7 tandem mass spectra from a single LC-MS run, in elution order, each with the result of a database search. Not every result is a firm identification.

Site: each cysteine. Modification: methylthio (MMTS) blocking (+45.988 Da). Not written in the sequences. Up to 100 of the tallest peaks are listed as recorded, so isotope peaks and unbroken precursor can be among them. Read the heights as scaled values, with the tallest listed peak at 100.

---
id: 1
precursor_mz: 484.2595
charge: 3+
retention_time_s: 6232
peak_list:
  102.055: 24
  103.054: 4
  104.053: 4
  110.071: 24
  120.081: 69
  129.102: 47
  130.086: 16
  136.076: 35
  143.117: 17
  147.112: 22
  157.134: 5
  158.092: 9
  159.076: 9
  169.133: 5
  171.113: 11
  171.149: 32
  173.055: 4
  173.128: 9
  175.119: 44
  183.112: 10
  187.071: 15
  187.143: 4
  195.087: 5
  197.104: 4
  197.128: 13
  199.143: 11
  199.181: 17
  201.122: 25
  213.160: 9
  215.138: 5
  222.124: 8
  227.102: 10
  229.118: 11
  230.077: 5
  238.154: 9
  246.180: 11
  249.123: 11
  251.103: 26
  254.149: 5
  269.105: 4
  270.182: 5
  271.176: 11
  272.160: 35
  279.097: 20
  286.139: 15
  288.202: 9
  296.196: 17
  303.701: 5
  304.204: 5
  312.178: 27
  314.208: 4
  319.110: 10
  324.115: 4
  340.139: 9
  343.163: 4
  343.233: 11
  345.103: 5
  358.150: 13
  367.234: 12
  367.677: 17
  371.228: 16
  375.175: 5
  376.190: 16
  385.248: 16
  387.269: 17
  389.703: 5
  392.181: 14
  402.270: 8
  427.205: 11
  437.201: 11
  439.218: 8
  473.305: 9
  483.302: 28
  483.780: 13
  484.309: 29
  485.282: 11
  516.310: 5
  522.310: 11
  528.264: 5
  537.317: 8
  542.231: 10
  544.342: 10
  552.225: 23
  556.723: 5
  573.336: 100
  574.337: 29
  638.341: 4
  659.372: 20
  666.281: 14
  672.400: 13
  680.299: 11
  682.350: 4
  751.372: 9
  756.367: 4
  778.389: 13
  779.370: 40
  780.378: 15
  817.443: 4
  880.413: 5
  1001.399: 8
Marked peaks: y1 (147.112) | y2 (246.180) | y3(2+) (173.128) | y4 (402.270) | y5 (473.305) | y6 (544.342) | y7 (659.372) | y9 (817.443) | b2 (279.097) | b3 (392.181) | y1-H2O (129.102) | y1-NH3 (130.086) | y4-NH3 (385.248) | a2 (251.103) | Y immonium (136.076)
Sequence: DYILQSADAAGVVK as its M+1 isotope (prob. 99%)
PTMs: none; Share of listed intensity explained: 19%; Neutral mass: 1449.757 Da (M+1 peak)

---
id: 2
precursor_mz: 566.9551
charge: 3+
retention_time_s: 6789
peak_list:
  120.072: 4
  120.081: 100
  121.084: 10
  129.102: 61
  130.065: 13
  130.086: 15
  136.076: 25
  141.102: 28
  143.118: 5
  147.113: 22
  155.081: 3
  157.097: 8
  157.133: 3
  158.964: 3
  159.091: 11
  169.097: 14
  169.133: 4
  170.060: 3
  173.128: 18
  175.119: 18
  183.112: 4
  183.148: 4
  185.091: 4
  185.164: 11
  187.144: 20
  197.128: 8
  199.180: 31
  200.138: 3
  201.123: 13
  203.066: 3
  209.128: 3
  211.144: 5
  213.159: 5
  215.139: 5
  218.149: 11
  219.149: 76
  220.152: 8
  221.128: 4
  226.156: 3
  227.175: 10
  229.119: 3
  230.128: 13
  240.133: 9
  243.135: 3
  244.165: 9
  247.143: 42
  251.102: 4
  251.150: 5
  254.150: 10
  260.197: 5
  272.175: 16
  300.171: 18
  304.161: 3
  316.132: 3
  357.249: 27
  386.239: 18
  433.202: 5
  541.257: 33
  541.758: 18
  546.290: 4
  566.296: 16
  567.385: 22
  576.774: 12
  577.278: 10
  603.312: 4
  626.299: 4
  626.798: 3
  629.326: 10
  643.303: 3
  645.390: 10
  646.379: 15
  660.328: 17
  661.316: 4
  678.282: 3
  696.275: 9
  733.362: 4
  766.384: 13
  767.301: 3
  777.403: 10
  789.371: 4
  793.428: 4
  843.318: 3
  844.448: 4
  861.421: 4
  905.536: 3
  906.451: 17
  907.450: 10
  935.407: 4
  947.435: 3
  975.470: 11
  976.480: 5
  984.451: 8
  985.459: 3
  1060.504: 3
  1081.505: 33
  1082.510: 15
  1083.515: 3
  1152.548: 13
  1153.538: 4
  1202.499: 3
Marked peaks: y1 (147.113) | y2 (218.149) | y4 (386.239) | y6 (629.326) | y7 (766.384) | y9 (984.451) | y10 (1081.505) | y10(2+) (541.257) | y11 (1152.548) | y11(2+) (576.774) | b2 (247.143) | y1-H2O (129.102) | y1-NH3 (130.086) | y2-H2O (200.138) | y2-NH3 (201.123) | a2 (219.149) | int AP-CO (141.102) | int PS-CO (157.097) | int AP (169.097) | int PS (185.091) | int VI-CO (185.164) | int VI (213.159) | int PAA (240.133) | int IW-CO (272.175) | int IW (300.171) | int PSM (316.132) | int PSMHNE (696.275) | F immonium (120.081) | W immonium (159.091) | F immonium isotope (121.084) | a2 isotope (220.152) | y10(2+) isotope (541.758) | y11(2+) isotope (577.278) | y9 isotope (985.459) | y10 isotope (1082.510) | y10 2nd isotope (1083.515)
Sequence: FVIWAPSMHNEPAAK as its M+1 isotope (prob. 99%)
PTMs: none; Share of listed intensity explained: 58%; Neutral mass: 1697.843 Da (M+1 peak)

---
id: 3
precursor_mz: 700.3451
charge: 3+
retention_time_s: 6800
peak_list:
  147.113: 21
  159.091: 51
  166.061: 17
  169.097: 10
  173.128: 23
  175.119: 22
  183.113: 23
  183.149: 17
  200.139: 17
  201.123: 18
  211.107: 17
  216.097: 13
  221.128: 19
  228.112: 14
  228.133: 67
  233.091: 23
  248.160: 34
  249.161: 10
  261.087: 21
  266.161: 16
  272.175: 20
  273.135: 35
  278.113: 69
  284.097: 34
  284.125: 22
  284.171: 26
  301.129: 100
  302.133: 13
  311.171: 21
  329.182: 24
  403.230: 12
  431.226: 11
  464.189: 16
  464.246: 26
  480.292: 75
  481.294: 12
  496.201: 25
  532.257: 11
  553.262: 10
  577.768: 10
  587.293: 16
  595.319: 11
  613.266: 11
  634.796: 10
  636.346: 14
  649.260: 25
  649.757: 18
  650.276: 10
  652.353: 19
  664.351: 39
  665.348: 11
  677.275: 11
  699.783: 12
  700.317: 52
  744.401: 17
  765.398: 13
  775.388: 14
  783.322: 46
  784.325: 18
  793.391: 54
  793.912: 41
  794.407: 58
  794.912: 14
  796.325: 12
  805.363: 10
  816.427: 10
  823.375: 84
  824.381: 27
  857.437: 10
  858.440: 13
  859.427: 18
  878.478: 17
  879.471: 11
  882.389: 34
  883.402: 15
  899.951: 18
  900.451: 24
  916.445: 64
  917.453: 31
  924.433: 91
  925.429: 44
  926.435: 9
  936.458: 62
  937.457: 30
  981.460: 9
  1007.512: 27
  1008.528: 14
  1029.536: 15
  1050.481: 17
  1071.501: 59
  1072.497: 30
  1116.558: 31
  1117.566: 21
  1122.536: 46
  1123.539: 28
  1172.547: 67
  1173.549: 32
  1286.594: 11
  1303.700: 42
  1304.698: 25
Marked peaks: y1 (175.119) | y5 (636.346) | y7 (878.478) | y8 (1007.512) | y11 (1303.700) | y11(2+) (652.353) | y14(2+) (793.912) | y16(2+) (899.951) | b2 (301.129) | b7 (796.325) | y7-NH3(2+) (431.226) | y10-NH3(2+) (595.319) | a2 (273.135) | b2 isotope (302.133) | y14(2+) isotope (794.407) | y14(2+) 2nd isotope (794.912) | y16(2+) isotope (900.451) | y11 isotope (1304.698)
Sequence: YHPDPADPAKELELNFSR (prob. 99%)
PTMs: none; Share of listed intensity explained: 19%; Neutral mass: 2098.013 Da

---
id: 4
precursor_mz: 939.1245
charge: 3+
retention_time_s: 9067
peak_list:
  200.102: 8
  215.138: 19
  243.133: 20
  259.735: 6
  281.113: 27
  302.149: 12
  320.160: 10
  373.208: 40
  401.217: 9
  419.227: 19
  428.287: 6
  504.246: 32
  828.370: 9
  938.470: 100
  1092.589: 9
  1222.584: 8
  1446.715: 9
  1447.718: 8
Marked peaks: y3 (373.208) | y4 (504.246) | y9 (1092.589) | y12 (1446.715) | b2 (243.133) | b11-NH3 (1222.584) | a2 (215.138) | y12 isotope (1447.718)
Sequence: LEGFVSFDKSEEPQETNLFIMPEK as its M+1 isotope (prob. 60%)
Neutral mass: 2814.352 Da (M+1 peak)

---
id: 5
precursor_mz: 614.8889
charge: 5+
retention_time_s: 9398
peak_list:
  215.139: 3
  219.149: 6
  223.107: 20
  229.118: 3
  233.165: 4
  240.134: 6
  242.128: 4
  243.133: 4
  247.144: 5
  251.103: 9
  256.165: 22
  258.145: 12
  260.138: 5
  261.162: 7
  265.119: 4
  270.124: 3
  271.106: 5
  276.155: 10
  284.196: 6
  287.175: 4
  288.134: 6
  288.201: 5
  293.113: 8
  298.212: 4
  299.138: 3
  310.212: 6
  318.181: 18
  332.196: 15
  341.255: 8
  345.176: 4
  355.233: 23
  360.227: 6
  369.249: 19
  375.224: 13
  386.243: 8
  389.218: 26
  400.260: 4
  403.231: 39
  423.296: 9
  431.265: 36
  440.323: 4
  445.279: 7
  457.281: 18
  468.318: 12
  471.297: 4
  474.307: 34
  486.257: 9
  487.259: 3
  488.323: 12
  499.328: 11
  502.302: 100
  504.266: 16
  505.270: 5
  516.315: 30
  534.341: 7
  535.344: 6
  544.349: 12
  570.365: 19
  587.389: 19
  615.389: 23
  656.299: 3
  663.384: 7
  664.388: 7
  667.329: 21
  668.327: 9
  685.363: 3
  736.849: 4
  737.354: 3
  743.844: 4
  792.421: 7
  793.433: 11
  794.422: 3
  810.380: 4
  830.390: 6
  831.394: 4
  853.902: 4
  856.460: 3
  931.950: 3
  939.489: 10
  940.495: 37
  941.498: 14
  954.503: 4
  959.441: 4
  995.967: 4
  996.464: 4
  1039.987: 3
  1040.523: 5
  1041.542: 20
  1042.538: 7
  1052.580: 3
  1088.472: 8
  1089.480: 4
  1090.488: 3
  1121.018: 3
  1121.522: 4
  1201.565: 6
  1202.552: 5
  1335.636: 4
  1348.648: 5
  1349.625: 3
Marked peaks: y2 (276.155) | y3 (375.224) | y4 (504.266) | y5 (667.329) | y6 (830.390) | y7 (959.441) | y8 (1088.472) | y9 (1201.565) | y10 (1348.648) | b2 (251.103) | b13(2+) (743.844) | b19(2+) (1121.018) | b20(2+) (1202.552) | y2-H2O (258.145) | y4-H2O (486.257) | a2 (223.107) | y4-H2O isotope (487.259) | y4 isotope (505.270) | y5 isotope (668.327) | y6 isotope (831.394) | y8 isotope (1089.480) | y8 2nd isotope (1090.488) | b19(2+) isotope (1121.522)
Sequence: YSN[Deamidated]GLEAHEHSIFVHFLEEYYEVEK (prob. 65%)
Neutral mass: 3069.408 Da

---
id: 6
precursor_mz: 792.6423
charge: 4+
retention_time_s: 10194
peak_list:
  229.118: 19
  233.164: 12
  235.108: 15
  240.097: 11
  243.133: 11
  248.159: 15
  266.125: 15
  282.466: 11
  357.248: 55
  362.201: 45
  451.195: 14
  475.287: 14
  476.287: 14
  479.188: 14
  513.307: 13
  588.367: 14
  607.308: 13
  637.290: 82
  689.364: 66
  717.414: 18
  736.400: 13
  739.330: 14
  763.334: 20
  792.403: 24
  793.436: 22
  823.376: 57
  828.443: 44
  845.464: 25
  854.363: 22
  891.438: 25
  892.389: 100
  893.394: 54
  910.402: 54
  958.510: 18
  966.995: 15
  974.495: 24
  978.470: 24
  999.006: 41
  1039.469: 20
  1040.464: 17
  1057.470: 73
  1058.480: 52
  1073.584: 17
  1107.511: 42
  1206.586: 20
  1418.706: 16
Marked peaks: y2 (248.159) | y3 (362.201) | y4 (475.287) | y5 (588.367) | y6 (717.414) | y7 (845.464) | y8 (974.495) | y9 (1073.584) | y17(2+) (999.006) | b2 (266.125) | b5 (637.290) | b6 (823.376) | b7 (910.402) | b8 (1057.470) | y7-NH3 (828.443) | y12-CH4SO (1418.706) | y17-CH4SO(2+) (966.995) | b7-H2O (892.389) | b8-H2O (1039.469) | b15-H2O(2+) (891.438) | int VE (229.118) | int SF (235.108) | int EL (243.133) | b7-H2O isotope (893.394) | b8-H2O isotope (1040.464) | b8 isotope (1058.480)
Sequence: HQEELWSFIADSLKDFM[Oxidation]VEQELLNTK as its M+1 isotope (prob. 99%)
PTMs: oxidation on M17; Share of listed intensity explained: 67%; Neutral mass: 3166.540 Da (M+1 peak)

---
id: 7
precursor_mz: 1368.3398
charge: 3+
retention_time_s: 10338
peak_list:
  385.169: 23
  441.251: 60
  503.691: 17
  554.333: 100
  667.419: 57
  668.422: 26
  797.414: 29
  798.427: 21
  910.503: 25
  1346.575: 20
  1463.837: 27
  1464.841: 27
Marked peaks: y11 (1346.575) | b4 (441.251) | b5 (554.333) | b6 (667.419) | b14 (1463.837) | int PGTE (385.169) | b6 isotope (668.422) | b14 isotope (1464.841)
Sequence: IPMVLIPATLSNNVPGTEYSLGSDTALNALM[Oxidation]EYCDVVK as its M+2 isotope (prob. 60%)
Neutral mass: 4101.998 Da (M+2 peak)

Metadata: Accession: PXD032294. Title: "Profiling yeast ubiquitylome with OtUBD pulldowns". Sample species: Saccharomyces cerevisiae. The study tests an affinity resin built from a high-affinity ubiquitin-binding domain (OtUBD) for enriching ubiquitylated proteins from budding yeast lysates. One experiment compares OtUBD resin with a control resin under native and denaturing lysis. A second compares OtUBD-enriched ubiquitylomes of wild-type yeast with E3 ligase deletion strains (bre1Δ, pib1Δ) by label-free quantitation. Experimental condition: material: whole cell lysate, affinity pulldown eluate; medium: YPD; time: mid-exponential phase. Digestion: trypsin. MS instrument: Q Exactive.